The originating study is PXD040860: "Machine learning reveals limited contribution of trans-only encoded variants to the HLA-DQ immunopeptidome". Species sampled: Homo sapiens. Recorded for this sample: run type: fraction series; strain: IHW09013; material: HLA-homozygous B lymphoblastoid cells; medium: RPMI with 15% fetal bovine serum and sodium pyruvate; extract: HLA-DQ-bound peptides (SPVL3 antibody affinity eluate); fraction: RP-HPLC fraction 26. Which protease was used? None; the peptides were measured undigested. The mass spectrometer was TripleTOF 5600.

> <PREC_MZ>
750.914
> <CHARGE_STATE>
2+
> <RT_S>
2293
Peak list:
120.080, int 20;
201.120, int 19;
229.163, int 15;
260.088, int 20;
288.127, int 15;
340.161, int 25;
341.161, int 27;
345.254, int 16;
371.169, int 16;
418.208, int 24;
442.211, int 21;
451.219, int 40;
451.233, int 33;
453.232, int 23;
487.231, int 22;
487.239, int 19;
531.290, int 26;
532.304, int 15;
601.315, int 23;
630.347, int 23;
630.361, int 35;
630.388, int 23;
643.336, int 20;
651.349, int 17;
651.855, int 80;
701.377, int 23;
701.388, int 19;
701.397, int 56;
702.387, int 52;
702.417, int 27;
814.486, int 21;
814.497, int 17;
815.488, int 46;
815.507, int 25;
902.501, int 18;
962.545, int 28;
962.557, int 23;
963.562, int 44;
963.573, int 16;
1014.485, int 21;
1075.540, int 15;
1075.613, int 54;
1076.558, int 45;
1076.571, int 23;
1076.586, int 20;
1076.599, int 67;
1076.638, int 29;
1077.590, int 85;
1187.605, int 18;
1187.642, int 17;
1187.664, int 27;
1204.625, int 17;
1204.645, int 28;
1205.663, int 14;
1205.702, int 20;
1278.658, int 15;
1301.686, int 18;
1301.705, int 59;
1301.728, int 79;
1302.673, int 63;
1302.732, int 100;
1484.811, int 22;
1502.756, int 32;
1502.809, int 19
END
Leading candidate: VTPQNFLAVLRGDA
ID confidence: probable
Calculated monoisotopic mass: 1499.8096 Da
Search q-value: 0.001
Taxon: Homo sapiens
Peaks accounted for: 701.40 = y7, 1075.61 = y10, 630.36 = y6, 531.29 = y5, 418.21 = y4, 701.38 = y13++, 814.49 = y8, 120.08 = imm(F), 201.12 = b2